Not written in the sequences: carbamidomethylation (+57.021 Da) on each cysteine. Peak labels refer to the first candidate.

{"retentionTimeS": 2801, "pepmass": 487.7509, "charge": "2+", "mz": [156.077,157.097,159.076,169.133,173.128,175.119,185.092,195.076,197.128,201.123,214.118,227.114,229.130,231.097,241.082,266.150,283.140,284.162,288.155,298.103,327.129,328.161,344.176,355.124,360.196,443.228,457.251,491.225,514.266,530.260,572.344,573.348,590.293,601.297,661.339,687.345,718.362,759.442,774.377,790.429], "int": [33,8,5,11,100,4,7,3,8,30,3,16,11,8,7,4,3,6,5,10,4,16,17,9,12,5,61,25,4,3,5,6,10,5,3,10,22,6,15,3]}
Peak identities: y1 +H at 156.077, y2 +A at 227.114, y3 +T at 328.161, y4 +Y at 491.225, y5 +V at 590.293, y6 +P at 687.345, y6 2+ at 344.176, y7 +S at 774.377, b2 +TV at 201.123, b3 +S at 288.155, a2 at 173.128, SP-CO internal at 157.097, PV-CO internal at 169.133, SP internal at 185.092, PV internal at 197.128, VSP-H2O internal at 266.150, VSP internal at 284.162
Proposed sequence: TVSPVYTAH
Posterior probability: 0.99
PTMs: none
Molecular formula: C44H67N11O14
Theoretical neutral mass: 973.4869 Da
Precursor error: +0.4 ppm
Matched intensity: 61%
Bonds covered: 7 of 8
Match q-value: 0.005
Protein match: Organic hydroperoxide resistance protein (ohr, Q5LX35)
Position in protein: 6-14
Taxon: Ruegeria pomeroyi
Precursor neutral mass: 973.487 Da
Termini: one end was not made by the enzyme

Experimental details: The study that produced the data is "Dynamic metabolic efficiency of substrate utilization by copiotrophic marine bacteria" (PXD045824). The study's record names Alteromonas macleodii and Ruegeria pomeroyi DSS-3. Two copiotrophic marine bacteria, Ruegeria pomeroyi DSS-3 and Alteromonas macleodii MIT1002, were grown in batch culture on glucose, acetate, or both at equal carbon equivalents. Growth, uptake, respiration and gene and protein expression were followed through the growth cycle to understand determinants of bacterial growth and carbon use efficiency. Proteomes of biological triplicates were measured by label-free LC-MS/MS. Conditions of this sample: strain: DSS-3; material: cells; medium: acetate. Proteins were proteolysed with trypsin. Mass spectrometer: Orbitrap Fusion.